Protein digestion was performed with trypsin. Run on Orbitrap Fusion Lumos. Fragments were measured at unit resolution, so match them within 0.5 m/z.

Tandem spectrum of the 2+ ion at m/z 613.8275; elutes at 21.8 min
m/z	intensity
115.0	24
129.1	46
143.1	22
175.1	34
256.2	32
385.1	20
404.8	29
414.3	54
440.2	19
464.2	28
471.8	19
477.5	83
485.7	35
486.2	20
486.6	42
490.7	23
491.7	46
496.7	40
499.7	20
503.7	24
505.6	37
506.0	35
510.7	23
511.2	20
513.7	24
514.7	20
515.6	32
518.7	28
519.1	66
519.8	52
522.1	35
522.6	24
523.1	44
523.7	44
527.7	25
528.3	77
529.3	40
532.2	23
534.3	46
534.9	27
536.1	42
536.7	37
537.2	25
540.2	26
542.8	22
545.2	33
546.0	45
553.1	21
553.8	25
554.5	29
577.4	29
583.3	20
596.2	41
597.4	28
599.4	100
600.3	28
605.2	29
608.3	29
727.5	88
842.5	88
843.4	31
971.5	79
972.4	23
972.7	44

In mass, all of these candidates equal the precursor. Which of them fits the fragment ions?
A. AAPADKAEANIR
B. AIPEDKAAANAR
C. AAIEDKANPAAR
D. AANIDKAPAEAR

C fits best. Number of matched b and y ions: 4 for A, 3 for B, 13 for C and 5 for D.

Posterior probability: 99%
Fragment assignments:
y6+ 599.4
y7+ 727.5
y8+ 842.5
y9+ 971.5
y5+ 528.3
y4+ 414.3
y1+ 175.1
b3+ 256.2
y8+ 13C 843.4
y6+ 13C 600.3
a2+ 115.0
y9+ 13C 972.4
y10++ 542.8
b2+ 143.1
y9++ 486.2
y5-NH3+ 511.2
b4+ 385.1